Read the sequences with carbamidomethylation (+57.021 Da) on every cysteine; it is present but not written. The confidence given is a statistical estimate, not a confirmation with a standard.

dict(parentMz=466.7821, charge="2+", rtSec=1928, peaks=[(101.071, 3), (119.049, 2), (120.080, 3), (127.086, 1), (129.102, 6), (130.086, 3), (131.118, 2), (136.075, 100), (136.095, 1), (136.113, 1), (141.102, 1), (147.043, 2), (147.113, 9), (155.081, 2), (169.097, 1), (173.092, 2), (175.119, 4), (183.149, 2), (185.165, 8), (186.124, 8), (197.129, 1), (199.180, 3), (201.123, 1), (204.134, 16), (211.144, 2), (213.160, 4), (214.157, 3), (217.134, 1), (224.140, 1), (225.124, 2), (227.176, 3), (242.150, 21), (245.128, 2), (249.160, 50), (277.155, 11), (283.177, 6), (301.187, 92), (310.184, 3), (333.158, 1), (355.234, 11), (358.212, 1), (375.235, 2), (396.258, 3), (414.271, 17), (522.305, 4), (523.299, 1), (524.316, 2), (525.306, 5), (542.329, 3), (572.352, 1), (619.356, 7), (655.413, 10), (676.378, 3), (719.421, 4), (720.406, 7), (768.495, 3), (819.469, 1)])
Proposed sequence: IVTPFLSR (confidence 90%)
Formula: C44H73N11O11
Calculated mass: 931.5491 Da
Share of listed intensity explained: 10%
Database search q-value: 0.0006
From protein: Proline-rich protein 7 (Prr7, Q3V0I2)
Residues: 175-182
Neutral mass: 931.550 Da
Explained peaks:
a2+ 185.165
y5+ 619.356
y6+ 720.406
b2+ 213.160
y1+ 175.119
y4+ 522.305
y5++ 310.184
immonium F 120.080
y3+ 375.235
y2-NH3+ 245.128
y7+ 819.469
y3-NH3+ 358.212
Likely interfering peptide: YLLQLPGK, 2+, precursor 466.28. Ions: y1+ 147.113, y2+ 204.134, b2+ 277.155, y3+ 301.187, y4+ 414.271, y5+ 542.329, y6+ 655.413, y7+ 768.495

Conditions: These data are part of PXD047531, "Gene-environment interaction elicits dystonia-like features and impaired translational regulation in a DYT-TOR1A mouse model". Sample: Mus musculus. Tissue lysed in RIPA buffer, acetone precipitated, reduced and alkylated, separated by SDS-PAGE, each lane cut into 15 slices and digested in-gel with trypsin; nanoLC-MS/MS on Orbitrap Fusion, 30 min C18 gradient, HCD, data-dependent label-free acquisition. Conditions of this sample: material: cerebral cortex; treatment: naive (no nerve injury); fraction: 5. Protein cleavage by trypsin. The instrument in this experiment was Orbitrap Fusion; ions were fragmented by HCD.